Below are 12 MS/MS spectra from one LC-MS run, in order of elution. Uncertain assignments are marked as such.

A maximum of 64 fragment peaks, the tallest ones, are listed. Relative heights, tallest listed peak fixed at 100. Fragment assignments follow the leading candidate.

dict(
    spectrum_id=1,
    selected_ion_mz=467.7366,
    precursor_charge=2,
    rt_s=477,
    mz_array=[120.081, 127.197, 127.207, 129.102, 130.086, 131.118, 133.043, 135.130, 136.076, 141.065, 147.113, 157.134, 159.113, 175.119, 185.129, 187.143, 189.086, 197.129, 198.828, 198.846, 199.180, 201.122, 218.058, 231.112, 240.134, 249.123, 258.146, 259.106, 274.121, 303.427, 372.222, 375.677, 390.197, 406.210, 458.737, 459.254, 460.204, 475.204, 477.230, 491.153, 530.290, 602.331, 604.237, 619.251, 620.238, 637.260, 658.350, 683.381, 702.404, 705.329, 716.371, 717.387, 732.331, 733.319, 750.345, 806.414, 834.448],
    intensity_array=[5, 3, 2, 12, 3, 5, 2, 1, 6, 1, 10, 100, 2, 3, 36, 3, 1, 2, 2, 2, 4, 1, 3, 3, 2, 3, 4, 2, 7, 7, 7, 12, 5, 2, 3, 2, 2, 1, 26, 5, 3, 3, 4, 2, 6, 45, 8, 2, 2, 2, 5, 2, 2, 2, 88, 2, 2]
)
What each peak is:
  147.11 y1 +K
  390.20 y3 +NE
  477.23 y4 +S
  637.26 y5 +C(+57.02)
  750.35 y6 +L
  375.68 y6²⁺
  185.13 b2 +AI
  129.10 y1-H2O
  130.09 y1-NH3
  258.15 y2-H2O
  460.20 y4-NH3
  619.25 y5-H2O
  620.24 y5-NH3
  732.33 y6-H2O
  733.32 y6-NH3
  157.13 a2
  274.12 internal LC(+57.02)
  491.15 internal C(+57.02)SNE
  133.04 imm. C(cam)
Assignment: AILC(+57.02)SNEK, probability 90%

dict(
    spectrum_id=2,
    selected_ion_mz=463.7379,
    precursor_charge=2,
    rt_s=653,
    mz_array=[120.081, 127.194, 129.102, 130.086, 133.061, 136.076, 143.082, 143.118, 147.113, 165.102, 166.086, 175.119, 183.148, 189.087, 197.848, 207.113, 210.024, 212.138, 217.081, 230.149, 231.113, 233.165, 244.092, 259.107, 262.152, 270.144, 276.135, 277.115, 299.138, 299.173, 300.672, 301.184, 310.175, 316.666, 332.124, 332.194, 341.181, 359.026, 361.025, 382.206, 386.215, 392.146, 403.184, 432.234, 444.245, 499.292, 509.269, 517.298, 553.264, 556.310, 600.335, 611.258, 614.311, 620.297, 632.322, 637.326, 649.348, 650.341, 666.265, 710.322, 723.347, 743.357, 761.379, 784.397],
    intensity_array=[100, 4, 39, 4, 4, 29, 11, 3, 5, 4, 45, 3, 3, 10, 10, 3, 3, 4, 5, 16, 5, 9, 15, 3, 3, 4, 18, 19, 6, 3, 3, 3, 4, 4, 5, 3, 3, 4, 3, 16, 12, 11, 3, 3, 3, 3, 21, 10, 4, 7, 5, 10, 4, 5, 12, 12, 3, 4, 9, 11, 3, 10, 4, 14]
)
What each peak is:
  147.11 y1 +K
  310.18 y2 +Y
  509.27 y4 +AQ
  637.33 y5 +Q
  784.40 y6 +F
  143.08 b2 +AA
  129.10 y1-H2O
  130.09 y1-NH3
  620.30 y5-NH3
  262.15 a3
  120.08 imm. F
  136.08 imm. Y
Assignment: AAFQAQYK, probability 75%; else anything else, probability 25%

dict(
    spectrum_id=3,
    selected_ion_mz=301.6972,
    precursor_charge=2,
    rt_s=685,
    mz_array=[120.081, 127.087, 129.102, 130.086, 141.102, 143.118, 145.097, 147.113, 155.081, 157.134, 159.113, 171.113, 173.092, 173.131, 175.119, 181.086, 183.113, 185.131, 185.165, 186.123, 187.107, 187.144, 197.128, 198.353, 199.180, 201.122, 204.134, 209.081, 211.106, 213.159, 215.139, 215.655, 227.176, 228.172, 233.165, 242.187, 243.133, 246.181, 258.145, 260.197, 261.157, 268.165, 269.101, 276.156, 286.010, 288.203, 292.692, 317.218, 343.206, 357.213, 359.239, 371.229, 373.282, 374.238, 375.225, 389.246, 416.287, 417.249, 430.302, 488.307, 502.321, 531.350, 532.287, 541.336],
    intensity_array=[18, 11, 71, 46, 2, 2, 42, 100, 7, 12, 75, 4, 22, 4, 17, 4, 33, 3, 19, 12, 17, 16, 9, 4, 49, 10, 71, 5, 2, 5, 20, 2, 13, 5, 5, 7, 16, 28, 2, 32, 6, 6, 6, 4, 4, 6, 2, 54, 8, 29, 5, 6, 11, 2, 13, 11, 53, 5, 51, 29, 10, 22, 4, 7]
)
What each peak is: none
Assignment: none found

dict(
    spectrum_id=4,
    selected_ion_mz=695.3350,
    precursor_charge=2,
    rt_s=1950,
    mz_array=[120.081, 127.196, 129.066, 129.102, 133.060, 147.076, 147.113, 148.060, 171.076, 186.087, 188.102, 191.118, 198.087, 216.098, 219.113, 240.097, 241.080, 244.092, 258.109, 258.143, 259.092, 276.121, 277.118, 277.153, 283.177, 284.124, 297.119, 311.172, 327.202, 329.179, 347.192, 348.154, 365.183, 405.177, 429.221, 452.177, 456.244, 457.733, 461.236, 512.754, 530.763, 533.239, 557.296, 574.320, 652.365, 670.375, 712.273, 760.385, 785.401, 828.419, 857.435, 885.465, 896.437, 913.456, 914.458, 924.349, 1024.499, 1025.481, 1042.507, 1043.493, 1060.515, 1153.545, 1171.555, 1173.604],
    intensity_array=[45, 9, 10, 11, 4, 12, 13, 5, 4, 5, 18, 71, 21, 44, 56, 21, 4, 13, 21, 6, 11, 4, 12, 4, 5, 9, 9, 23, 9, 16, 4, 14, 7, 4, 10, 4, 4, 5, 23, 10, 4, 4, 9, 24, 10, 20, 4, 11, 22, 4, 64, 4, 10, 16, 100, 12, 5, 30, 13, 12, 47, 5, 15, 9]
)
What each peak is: none
Assignment: unknown

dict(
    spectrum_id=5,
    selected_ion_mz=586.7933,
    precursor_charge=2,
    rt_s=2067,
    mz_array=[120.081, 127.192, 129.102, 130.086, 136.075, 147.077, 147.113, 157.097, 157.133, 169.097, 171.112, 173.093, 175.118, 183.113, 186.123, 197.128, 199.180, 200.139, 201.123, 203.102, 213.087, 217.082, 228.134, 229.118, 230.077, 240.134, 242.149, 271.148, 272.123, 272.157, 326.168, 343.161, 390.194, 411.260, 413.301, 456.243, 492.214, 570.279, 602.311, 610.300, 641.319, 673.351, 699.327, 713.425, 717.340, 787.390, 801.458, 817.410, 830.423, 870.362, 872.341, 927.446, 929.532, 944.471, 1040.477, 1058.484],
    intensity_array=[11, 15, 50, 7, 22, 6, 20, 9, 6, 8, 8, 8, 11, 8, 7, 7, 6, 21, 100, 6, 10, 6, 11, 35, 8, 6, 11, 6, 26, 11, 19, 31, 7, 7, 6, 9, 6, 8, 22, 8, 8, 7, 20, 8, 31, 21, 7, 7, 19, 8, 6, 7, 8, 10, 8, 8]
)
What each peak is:
  147.11 y1 +K
  390.19 y3 +NE
  717.34 y6 +EPT
  830.42 y7 +L
  944.47 y8 +N
  229.12 b2 +DL
  343.16 b3 +N
  456.24 b4 +L
  129.10 y1-H2O
  130.09 y1-NH3
  699.33 y6-H2O
  927.45 y8-NH3
  201.12 a2
Assignment: DLNLEPTNEK, probability 85%; else anything else, probability 15%

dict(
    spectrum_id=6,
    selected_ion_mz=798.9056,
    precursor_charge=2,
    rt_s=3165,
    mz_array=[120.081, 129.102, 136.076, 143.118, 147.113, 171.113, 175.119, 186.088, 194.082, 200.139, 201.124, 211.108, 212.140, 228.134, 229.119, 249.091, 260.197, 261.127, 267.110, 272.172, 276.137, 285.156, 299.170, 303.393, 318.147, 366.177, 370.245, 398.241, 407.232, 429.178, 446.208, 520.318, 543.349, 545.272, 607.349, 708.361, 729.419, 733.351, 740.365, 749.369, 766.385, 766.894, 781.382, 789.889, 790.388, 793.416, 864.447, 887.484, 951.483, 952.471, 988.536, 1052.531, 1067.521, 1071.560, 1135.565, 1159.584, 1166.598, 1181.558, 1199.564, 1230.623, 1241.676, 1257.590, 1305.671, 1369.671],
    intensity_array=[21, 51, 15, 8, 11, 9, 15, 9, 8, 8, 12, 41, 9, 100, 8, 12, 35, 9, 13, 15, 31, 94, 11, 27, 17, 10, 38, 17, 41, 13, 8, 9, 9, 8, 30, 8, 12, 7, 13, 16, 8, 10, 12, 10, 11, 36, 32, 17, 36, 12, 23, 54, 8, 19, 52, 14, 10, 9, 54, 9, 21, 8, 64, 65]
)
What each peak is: none
Assignment: not identified

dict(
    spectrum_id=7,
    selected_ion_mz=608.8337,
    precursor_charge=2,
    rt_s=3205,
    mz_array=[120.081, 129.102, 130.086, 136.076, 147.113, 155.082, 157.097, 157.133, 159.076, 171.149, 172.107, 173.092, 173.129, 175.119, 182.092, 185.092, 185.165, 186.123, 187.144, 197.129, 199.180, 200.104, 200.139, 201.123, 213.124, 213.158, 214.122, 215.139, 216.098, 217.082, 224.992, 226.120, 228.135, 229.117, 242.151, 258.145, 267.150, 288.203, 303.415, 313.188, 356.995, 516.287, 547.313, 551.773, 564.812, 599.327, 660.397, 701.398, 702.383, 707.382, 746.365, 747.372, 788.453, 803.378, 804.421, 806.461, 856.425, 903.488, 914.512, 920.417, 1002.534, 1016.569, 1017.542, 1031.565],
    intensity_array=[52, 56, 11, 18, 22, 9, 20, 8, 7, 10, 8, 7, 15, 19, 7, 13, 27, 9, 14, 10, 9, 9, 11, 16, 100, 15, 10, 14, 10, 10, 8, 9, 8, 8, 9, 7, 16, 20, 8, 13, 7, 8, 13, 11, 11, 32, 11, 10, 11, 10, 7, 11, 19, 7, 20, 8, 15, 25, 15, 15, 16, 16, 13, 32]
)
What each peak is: none
Assignment: not identified
Seems to contain ions of: QALDGAISLAEK [z=2] - y1 147.11, b2 200.10, b3 313.19, y5 547.31, y6 660.40, y8 788.45, y10 1016.57

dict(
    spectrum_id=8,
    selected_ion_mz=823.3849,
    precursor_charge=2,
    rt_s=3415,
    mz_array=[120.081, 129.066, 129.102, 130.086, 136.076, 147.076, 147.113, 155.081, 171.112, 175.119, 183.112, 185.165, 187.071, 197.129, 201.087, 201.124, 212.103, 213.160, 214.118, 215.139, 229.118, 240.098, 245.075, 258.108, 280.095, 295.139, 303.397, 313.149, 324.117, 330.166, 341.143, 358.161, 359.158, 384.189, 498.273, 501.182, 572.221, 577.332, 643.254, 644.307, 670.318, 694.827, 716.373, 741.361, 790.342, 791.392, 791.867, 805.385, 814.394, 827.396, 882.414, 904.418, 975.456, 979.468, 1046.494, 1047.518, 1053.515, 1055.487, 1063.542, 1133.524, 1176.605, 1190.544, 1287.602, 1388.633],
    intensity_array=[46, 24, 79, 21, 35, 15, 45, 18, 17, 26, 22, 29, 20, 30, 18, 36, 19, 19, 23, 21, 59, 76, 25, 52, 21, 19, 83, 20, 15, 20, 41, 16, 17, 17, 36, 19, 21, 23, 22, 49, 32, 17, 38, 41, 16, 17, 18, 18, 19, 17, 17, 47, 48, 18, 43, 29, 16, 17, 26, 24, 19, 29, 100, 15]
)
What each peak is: none
Assignment: no peptide assigned

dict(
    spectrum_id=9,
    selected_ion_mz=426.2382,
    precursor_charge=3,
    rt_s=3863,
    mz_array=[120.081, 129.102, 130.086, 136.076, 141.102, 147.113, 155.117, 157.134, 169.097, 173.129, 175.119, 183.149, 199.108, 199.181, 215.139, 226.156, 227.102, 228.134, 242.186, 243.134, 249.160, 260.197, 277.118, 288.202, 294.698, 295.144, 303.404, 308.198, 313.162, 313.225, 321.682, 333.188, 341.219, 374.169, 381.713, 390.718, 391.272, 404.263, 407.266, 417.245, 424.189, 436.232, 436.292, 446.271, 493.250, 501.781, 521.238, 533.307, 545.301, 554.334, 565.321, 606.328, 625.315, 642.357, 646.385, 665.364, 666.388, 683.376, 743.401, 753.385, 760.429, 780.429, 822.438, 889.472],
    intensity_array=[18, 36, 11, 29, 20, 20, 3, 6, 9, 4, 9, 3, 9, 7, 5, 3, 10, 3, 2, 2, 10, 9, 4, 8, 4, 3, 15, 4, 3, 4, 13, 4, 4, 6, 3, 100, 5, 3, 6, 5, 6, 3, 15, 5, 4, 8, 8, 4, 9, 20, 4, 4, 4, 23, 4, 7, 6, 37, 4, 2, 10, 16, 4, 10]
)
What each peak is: none
Assignment: not identified

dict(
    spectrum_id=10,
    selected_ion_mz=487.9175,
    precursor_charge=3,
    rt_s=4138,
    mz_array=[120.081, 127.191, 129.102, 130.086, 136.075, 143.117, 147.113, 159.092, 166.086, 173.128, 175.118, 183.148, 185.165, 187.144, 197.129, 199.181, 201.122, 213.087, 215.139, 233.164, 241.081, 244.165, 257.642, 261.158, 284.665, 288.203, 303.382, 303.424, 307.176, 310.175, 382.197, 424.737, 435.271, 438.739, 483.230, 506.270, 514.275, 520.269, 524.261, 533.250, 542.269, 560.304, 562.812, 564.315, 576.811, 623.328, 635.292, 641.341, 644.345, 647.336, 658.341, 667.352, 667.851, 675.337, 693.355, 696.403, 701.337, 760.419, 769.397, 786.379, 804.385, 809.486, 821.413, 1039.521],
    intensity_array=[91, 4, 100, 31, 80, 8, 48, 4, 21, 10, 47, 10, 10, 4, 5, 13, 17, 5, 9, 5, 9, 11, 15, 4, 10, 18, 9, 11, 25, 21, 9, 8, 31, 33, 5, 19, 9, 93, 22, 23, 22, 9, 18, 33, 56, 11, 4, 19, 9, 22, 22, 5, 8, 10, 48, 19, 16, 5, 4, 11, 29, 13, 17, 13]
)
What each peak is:
  175.12 y1 +R
  288.20 y2 +L
  435.27 y3 +F
  564.32 y4 +E
  693.36 y5 +E
  821.41 y6 +Q
  542.27 b5
  641.34 b6 +V
  769.40 b7 +Q
  675.34 y5-H2O
  804.39 y6-NH3
  524.26 b5-H2O
  623.33 b6-H2O
  514.28 a5
  120.08 imm. F
Assignment: FGHSLVQEEFLR, probability 90%

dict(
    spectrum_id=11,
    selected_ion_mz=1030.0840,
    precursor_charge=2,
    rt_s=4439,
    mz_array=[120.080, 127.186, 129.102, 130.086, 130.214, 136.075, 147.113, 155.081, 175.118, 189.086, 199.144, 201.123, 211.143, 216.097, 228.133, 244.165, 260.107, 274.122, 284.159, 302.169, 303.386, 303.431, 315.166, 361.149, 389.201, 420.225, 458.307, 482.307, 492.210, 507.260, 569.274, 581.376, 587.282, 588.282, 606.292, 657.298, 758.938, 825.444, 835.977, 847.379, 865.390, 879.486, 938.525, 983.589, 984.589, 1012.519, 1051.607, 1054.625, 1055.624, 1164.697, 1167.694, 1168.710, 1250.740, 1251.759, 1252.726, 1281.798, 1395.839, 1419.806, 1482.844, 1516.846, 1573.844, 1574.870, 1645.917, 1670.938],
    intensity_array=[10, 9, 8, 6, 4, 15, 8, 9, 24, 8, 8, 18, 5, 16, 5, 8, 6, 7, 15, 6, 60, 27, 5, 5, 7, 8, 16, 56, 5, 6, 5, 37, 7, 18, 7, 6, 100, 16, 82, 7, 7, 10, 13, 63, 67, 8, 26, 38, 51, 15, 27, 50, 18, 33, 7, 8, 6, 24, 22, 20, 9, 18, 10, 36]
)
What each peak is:
  175.12 y1 +R
  482.31 y4 +PPI
  581.38 y5 +V
  825.44 y7 +ED
  938.53 y8 +L
  1051.61 y9 +L
  1164.70 y10 +I
  1419.81 y13 +PAS
  1516.85 y14 +P
  758.94 y14²⁺
  1670.94 y16 +PG
  835.98 y16²⁺
  879.49 y17²⁺ +S
  189.09 b2 +TS
  302.17 b3 +L
  389.20 b4 +S
  284.16 b3-H2O
Assignment: TSLSPGPPASILLEDVPPIR, probability 90%

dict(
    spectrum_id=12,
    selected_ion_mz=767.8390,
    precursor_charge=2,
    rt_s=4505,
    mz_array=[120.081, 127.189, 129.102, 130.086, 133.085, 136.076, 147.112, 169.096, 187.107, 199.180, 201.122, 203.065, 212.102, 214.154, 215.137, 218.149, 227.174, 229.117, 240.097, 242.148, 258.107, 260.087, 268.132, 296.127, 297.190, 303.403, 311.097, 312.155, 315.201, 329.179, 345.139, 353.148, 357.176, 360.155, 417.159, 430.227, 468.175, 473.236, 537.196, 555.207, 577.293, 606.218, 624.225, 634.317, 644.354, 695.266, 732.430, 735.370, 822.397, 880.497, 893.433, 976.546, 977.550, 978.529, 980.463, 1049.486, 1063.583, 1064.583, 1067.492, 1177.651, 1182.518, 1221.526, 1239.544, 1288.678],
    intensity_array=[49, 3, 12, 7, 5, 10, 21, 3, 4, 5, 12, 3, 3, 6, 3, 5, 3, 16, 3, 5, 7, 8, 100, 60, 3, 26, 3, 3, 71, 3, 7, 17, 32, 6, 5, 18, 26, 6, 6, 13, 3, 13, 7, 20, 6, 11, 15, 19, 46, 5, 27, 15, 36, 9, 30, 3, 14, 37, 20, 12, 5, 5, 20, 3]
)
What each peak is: none
Assignment: unknown

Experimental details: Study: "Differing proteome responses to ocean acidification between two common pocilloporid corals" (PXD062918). The sample was obtained from Stylophora pistillata. The peptides result from digestion with trypsin. Fragmentation was carried out by HCD.